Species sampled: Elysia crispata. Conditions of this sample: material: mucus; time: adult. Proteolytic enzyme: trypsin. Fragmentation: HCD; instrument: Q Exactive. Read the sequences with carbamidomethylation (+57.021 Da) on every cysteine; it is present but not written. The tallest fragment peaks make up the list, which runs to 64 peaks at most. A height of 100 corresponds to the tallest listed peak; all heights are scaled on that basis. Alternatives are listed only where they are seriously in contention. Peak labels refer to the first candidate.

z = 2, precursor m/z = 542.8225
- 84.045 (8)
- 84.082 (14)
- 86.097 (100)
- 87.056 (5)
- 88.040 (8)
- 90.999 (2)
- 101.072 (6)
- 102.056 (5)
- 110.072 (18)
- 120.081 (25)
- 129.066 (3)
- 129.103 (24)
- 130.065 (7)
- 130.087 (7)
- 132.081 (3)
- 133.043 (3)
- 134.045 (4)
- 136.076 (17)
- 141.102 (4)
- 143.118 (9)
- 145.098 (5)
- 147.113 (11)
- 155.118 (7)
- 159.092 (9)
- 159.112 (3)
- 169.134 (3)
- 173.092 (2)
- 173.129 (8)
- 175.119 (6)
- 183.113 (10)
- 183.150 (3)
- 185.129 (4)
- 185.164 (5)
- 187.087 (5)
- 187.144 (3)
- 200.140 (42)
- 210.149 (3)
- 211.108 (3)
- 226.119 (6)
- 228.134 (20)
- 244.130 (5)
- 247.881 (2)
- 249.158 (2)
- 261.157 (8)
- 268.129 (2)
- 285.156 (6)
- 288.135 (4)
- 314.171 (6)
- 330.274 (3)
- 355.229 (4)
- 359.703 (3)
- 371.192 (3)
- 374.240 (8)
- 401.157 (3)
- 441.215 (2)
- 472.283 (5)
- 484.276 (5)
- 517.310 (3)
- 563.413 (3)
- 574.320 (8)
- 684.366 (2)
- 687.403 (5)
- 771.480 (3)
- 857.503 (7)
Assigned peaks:
m/z 147.113: y1
m/z 261.157: y2
m/z 374.240: y3
m/z 574.320: y5
m/z 687.403: y6
m/z 857.503: y8
m/z 228.134: b2
m/z 285.156: b3
m/z 129.103: y1-18
m/z 130.087: y1-17
m/z 244.130: y2-17
m/z 211.108: b2-17
m/z 268.129: b3-17
m/z 87.056: a1
m/z 200.140: a2
m/z 185.129: internal LA
m/z 314.171: internal LAE
m/z 84.045: immonium E-18
m/z 84.082: immonium K-17
m/z 86.097: immonium L/I
m/z 102.056: immonium E
Interpretation: NLGLLAEINK
Certainty: secure
Next best: n/a
Theoretical neutral mass: 1083.6288 Da
Mass error: +1.5 ppm
Cleavages seen: 7 of 9
Measured neutral mass: 1083.630 Da